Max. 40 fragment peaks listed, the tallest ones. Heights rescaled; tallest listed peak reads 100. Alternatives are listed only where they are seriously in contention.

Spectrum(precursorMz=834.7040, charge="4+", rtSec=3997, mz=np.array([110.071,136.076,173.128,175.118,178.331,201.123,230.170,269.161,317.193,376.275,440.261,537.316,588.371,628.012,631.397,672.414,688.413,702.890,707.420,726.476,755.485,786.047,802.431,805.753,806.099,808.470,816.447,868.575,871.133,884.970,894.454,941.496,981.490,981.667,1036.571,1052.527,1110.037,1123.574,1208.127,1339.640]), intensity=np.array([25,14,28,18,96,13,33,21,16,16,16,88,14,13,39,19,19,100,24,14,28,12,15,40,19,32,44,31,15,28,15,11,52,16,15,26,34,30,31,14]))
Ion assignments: 175.118 [y1 +R], 440.261 [y4 +PAP], 537.316 [y5 +P], 269.161 [y5++], 707.420 [y7 +GI], 808.470 [y8 +T], 1036.571 [y10 +DL], 816.447 [b12++], 884.970 [b13++ +H], 941.496 [b14++ +L], 628.012 [b14+++], 1208.127 [b19++], 805.753 [b19+++], 317.193 [y6-NH3++], 110.071 [imm. H], 136.076 [imm. Y], 230.170 [tag ion]
Top hit: VYEGERPLTK(+229.16)DNHLLGTFDLTGIPPAPR
Estimated confidence: 0.90
Modified residues: a TMT 6/10/11-plex tag on K10
Chemical formula: C148[13C]4H240N39[15N]O44
Calculated mass: 3334.7877 Da
Mass error: -0.2 ppm
Bond coverage: 10 of 27
Protein: Endoplasmic reticulum chaperone BiP (HSPA5, P11021)
Species: Homo sapiens

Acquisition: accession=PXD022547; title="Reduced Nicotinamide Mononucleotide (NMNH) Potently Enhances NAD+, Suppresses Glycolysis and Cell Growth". The analysed material came from Homo sapiens. Recorded for this sample: material: cultured cells. Digest: trypsin. MS/MS on Orbitrap Fusion Lumos, fragmentation by HCD.